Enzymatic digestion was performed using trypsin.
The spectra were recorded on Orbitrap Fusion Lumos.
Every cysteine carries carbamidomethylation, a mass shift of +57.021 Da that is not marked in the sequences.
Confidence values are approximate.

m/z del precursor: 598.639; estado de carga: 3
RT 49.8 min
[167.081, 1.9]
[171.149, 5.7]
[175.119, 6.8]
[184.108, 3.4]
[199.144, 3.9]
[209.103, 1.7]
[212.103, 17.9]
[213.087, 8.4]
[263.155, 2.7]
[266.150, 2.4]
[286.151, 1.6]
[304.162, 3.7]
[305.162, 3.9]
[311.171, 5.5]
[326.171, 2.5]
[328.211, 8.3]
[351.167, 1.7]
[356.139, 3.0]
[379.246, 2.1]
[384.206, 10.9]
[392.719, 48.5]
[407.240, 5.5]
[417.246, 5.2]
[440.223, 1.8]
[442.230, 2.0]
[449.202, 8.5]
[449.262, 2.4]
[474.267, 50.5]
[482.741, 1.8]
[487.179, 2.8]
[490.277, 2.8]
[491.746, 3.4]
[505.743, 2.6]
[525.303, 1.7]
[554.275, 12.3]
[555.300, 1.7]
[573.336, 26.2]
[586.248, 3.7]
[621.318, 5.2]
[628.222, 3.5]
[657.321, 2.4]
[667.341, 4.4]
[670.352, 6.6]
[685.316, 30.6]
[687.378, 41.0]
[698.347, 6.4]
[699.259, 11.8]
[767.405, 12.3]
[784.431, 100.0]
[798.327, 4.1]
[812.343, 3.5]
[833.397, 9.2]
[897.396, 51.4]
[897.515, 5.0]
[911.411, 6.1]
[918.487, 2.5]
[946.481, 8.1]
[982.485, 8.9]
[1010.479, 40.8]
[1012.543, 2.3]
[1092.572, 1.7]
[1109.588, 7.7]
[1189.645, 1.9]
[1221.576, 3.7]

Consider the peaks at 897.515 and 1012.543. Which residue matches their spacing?
Between the peaks lies a gap of 115.028, matching aspartate (D), for which the residue mass is 115.027.

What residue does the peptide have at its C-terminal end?
Arginine (R).

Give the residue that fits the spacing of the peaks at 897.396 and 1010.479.
gap=113.083; residue=leucine or isoleucine (L/I); residue mass=113.084

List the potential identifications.
VVAHM[Oxidation]MPDLPNVGLER, probability 0.95

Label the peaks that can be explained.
{"784.431": "y7", "897.396": "b8", "474.267": "y4", "392.719": "y7²⁺", "687.378": "y6", "1010.479": "b9", "685.316": "b6", "573.336": "y5", "212.103": "internal-PN", "767.405": "y7-NH3", "554.275": "b5", "384.206": "y7-NH3²⁺", "833.397": "b8-CH4SO", "982.485": "a9", "449.202": "b8²⁺", "213.087": "internal-PD", "946.481": "b9-CH4SO", "1109.588": "y10", "175.119": "y1", "670.352": "y6-NH3", "171.149": "a2", "407.240": "b4", "311.171": "internal-PNV", "621.318": "b6-CH4SO", "417.246": "y3", "897.515": "y8", "199.144": "b2", "1221.576": "b11", "304.162": "y2", "184.108": "internal-PN-CO", "356.139": "internal-AHM[Oxidation]", "487.179": "internal-AHM[Oxidation]M", "490.277": "b5-CH4SO", "505.743": "b9²⁺", "326.171": "internal-PDL", "657.321": "a6", "449.262": "y8²⁺", "1012.543": "y9", "379.246": "a4", "209.103": "internal-AH", "555.300": "y10²⁺", "1092.572": "y10-NH3", "286.151": "y2-H2O"}

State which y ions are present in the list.
y1, y2, y3, y4, y5, y6, y7, y8, y9 and y10.